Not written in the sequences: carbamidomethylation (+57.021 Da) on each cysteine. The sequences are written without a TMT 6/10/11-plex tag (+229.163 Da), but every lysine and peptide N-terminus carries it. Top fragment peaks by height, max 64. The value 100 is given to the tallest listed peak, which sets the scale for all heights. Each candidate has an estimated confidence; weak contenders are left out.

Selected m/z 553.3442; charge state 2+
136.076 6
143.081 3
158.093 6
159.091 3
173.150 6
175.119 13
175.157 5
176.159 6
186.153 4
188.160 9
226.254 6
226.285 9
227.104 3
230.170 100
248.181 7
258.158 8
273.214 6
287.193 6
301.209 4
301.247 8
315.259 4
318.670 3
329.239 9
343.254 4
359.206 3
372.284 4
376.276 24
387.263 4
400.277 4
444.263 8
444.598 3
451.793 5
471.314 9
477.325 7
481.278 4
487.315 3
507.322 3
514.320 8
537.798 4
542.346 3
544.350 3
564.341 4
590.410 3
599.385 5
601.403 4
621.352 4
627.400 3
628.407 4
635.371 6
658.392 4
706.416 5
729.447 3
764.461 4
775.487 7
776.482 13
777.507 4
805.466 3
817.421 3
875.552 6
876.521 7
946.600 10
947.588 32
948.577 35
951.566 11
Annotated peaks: 230.170 intact tag; 287.193 b1; 372.284 a2; 376.276 y1; 400.277 b2; 471.314 b3; 507.322 y2; 542.346 b4; 564.341 y3; 635.371 y4; 706.416 y5
Candidate sequences: {"GIAAGMK": "highly likely, 90%"}
Molecular formula: C43[13C]8H90N10[15N]2O12S; Monoisotopic mass: 1104.6731 Da; Backbone bonds with an ion: 6 of 6; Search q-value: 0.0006; Observed mass: 1104.674 Da; Residues the ladder does not order: none

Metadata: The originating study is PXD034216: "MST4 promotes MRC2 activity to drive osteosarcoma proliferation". This one is from Homo sapiens. The proteins had been digested by trypsin. Instrument: Orbitrap Fusion (fragmentation by HCD).